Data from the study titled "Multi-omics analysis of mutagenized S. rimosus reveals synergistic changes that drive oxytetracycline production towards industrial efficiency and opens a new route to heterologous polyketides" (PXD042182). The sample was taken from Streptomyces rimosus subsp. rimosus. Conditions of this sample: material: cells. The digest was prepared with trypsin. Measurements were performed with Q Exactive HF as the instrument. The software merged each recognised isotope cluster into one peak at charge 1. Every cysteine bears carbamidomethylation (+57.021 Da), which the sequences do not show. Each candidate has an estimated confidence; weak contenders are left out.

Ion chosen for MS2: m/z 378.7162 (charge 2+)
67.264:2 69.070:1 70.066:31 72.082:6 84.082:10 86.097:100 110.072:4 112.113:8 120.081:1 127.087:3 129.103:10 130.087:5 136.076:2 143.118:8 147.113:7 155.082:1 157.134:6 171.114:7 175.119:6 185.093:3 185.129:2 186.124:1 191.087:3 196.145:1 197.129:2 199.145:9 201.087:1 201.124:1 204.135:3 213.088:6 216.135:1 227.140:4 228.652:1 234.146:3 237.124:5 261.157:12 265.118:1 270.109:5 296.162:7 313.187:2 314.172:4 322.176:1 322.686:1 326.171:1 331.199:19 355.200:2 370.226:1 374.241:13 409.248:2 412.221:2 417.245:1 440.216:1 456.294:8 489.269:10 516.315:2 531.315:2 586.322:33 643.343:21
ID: LGPDLGGK (99%)
PTMs: none; Molecular formula: C33H57N9O11; Bond coverage: 7 of 7; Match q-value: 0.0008; Protein match: Argininosuccinate lyase (argH, A0ABY3ZA43); Position in protein: 102-109; Protein's organism: Streptomyces rimosus; Residues the ladder does not order: none
Annotated peaks: Imm-P (70.066), Imm-K-17 (84.082), Imm-L/I (86.097), int. GP-28 (127.087), y1-18 (129.103), y1-17 (130.087), a2 (143.118), y1 (147.113), int. GP (155.082), b2 (171.114), int. PD-28 (185.093), y2-18 (186.124), y2 (204.135), int. PD (213.088), y3 (261.157), int. GPD (270.109), y7(2+) (322.176), int. PDL (326.171), y4 (374.241), int. PDLGG (440.216), y5 (489.269), y6 (586.322), y7 (643.343)